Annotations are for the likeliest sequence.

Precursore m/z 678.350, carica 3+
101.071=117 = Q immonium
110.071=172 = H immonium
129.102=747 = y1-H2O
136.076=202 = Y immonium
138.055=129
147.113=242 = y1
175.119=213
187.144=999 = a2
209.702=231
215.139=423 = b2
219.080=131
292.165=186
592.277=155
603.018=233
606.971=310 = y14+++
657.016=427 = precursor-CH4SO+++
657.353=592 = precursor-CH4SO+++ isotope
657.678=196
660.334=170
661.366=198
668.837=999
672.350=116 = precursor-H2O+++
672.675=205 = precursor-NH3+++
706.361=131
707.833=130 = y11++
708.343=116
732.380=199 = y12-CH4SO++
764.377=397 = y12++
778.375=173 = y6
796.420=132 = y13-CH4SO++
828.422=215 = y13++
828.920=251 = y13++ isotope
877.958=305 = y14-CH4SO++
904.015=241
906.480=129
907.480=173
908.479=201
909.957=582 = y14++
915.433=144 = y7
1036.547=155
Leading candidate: TIYKLEEQLHNEM[Oxidation]QLK [fairly confident, 90%]
Precursor neutral mass: 2032.028 Da
Order not shown by the fragments: T1-I2, E6-L9, N11-L15

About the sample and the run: The sample derives from Homo sapiens. The proteins had been digested by trypsin. Fragmented by HCD.